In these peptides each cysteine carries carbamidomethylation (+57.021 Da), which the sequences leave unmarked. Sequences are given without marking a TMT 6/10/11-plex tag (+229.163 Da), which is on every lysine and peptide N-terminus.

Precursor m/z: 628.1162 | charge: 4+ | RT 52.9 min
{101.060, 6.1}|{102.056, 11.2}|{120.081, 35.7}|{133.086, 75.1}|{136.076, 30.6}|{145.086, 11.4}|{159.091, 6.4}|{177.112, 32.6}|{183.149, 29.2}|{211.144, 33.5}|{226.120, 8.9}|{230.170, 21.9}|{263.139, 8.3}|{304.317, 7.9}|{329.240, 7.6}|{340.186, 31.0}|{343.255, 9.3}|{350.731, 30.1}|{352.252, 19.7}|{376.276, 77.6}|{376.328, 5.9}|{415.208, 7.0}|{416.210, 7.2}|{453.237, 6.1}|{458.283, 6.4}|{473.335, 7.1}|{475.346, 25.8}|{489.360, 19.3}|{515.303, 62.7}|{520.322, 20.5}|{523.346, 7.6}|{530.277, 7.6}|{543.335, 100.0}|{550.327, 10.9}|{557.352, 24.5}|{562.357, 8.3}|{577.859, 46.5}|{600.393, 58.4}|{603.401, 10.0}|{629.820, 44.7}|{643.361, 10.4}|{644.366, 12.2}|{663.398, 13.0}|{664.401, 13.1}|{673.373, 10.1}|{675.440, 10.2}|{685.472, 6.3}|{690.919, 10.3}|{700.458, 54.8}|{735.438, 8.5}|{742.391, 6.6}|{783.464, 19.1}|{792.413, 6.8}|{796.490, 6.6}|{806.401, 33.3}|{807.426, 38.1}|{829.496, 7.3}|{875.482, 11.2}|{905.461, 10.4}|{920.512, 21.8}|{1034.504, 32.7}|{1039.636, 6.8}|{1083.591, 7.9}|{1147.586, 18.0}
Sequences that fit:
#1 M[Oxidation]NLSDVELIPLPLEPQVK (99%)
Modifications: oxidation on M1; Theoretical neutral mass: 2508.4279 Da; Matched intensity: 31%; Backbone bonds with an ion: 10 of 17; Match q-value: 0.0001; Source protein: Phosphatidylinositol 3-kinase catalytic subunit type 3 (Pik3c3, O88763); Residues: 583-600; Protein's organism: Rattus norvegicus; Measured neutral mass: 2508.436 Da; Residues the ladder does not order: M1-D5, I9-L11, P12-L13
Peak annotations:
{101.060, 6.1} (unknown)|{102.056, 11.2} (imm(E))|{120.081, 35.7} (unknown)|{133.086, 75.1} (unknown)|{136.076, 30.6} (unknown)|{145.086, 11.4} (unknown)|{159.091, 6.4} (unknown)|{177.112, 32.6} (unknown)|{183.149, 29.2} (unknown)|{211.144, 33.5} (unknown)|{226.120, 8.9} (unknown)|{230.170, 21.9} (intact tag)|{263.139, 8.3} (unknown)|{304.317, 7.9} (unknown)|{329.240, 7.6} (unknown)|{340.186, 31.0} (internal PLE)|{343.255, 9.3} (unknown)|{350.731, 30.1} (y4^2+)|{352.252, 19.7} (unknown)|{376.276, 77.6} (y1)|{376.328, 5.9} (unknown)|{415.208, 7.0} (unknown)|{416.210, 7.2} (unknown)|{453.237, 6.1} (unknown)|{458.283, 6.4} (unknown)|{473.335, 7.1} (unknown)|{475.346, 25.8} (y2)|{489.360, 19.3} (unknown)|{515.303, 62.7} (unknown)|{520.322, 20.5} (y7^2+)|{523.346, 7.6} (unknown)|{530.277, 7.6} (unknown)|{543.335, 100.0} (unknown)|{550.327, 10.9} (internal PLPLE)|{557.352, 24.5} (unknown)|{562.357, 8.3} (unknown)|{577.859, 46.5} (unknown)|{600.393, 58.4} (unknown)|{603.401, 10.0} (y3)|{629.820, 44.7} (unknown)|{643.361, 10.4} (unknown)|{644.366, 12.2} (unknown)|{663.398, 13.0} (unknown)|{664.401, 13.1} (unknown)|{673.373, 10.1} (unknown)|{675.440, 10.2} (unknown)|{685.472, 6.3} (unknown)|{690.919, 10.3} (unknown)|{700.458, 54.8} (y4)|{735.438, 8.5} (unknown)|{742.391, 6.6} (b5-CH4SO)|{783.464, 19.1} (unknown)|{792.413, 6.8} (unknown)|{796.490, 6.6} (unknown)|{806.401, 33.3} (b5)|{807.426, 38.1} (unknown)|{829.496, 7.3} (y5)|{875.482, 11.2} (unknown)|{905.461, 10.4} (b6)|{920.512, 21.8} (unknown)|{1034.504, 32.7} (b7)|{1039.636, 6.8} (y7)|{1083.591, 7.9} (b8-CH4SO)|{1147.586, 18.0} (b8)

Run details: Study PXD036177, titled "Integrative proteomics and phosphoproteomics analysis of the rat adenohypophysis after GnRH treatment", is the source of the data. organism=Rattus norvegicus. Sample conditions: material: adenohypophysis; multiplexed conditions: negative control and GnRH (gonadorelin) treated. Digestion was done with trypsin. Precursors were fragmented using HCD; instrument: Q Exactive HF.